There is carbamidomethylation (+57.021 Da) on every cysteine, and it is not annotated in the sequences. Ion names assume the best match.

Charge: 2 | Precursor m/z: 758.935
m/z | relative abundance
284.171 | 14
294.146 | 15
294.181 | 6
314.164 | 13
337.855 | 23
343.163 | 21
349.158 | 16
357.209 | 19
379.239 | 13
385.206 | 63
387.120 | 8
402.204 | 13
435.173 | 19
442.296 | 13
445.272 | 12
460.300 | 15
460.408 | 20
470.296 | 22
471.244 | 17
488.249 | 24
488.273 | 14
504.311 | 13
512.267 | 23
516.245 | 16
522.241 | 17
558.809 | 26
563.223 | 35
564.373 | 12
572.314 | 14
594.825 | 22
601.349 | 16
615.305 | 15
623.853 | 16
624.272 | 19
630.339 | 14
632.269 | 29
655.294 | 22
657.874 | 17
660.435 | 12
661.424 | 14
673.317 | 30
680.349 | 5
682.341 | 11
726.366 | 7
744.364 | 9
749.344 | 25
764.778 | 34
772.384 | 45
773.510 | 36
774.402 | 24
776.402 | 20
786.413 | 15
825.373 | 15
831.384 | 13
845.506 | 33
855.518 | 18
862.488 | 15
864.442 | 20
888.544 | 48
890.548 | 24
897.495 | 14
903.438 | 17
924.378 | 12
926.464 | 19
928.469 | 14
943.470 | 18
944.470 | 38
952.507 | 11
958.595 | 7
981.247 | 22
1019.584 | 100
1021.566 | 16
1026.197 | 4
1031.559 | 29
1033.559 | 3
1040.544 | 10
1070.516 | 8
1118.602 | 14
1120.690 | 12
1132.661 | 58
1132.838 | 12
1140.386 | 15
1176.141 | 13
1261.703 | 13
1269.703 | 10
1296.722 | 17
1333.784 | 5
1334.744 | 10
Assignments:
- y6, 660.435
- y7 +I, 773.510
- y8 +D, 888.544
- y9 +M, 1019.584
- y10 +I, 1132.661
- y11 +E, 1261.703
- b4, 385.206
- b7 +IMD, 744.364
- y4-H2O, 442.296
- y12-H2O(2+), 657.874
Candidates, best first:
- AIAEIMDIVTTLVK [0.90]
Molecular formula: C68H121N15O21S
Explained intensity: 22%
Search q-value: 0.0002
From protein: Fibrous sheath-interacting protein 2 (Fsip2, A2ARZ3)
Observed mass: 1515.855 Da

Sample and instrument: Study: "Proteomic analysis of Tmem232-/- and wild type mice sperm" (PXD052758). This one is from Mus musculus. Recorded for this sample: material: sperm from caudal epididymis; time: 8 weeks old; multiplexed genotypes: Tmem232 knockout and wild type. The protein sample was treated with trypsin for digestion. Tandem mass spectra were obtained on timsTOF Pro. The software merged each recognised isotope cluster into one peak at charge 1.